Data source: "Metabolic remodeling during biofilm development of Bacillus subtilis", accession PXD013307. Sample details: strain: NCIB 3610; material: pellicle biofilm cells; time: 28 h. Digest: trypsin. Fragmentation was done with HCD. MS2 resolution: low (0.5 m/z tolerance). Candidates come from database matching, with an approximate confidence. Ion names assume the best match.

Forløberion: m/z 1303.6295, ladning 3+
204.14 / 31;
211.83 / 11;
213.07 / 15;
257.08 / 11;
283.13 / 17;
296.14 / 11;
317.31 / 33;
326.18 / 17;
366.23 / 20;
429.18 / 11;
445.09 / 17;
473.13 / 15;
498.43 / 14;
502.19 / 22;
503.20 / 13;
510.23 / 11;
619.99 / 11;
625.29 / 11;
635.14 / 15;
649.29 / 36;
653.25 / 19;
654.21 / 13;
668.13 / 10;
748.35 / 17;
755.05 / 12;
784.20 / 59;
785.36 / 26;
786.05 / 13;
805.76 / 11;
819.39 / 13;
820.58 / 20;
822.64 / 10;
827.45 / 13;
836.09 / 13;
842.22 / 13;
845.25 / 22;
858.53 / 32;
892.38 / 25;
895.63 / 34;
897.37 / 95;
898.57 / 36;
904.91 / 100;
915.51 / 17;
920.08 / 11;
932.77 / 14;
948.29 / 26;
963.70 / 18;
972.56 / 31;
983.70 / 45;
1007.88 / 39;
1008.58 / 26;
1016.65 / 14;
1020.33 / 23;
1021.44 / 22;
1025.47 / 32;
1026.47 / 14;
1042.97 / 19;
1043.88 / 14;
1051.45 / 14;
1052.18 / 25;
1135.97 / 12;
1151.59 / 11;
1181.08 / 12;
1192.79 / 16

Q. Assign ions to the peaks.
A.
204.14: y2 +GK
317.31: y3 +L
445.09: y4 +Q
502.19: y5 +G
649.29: y6 +F
892.38: y8 +NE
904.91: y17^2
983.70: y19^2 +AS
257.08: b3 +GAQ
429.18: b5 +TA
653.25: b7 +SH
784.20: b8 +M
897.37: b9 +I
1025.47: b10 +K
858.53: b16^2
972.56: b18^2 +LD
1007.88: b19^2 +A
1051.45: b20^2 +S
1135.97: b22^2 +PA
1192.79: b23^2 +N
625.29: a7
785.36: b8 13C
1026.47: b10 13C

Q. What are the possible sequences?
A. GAQTASHMIKPDLFFALDASPANDMSGDKNEFGQLGK
Posterior probability: 99%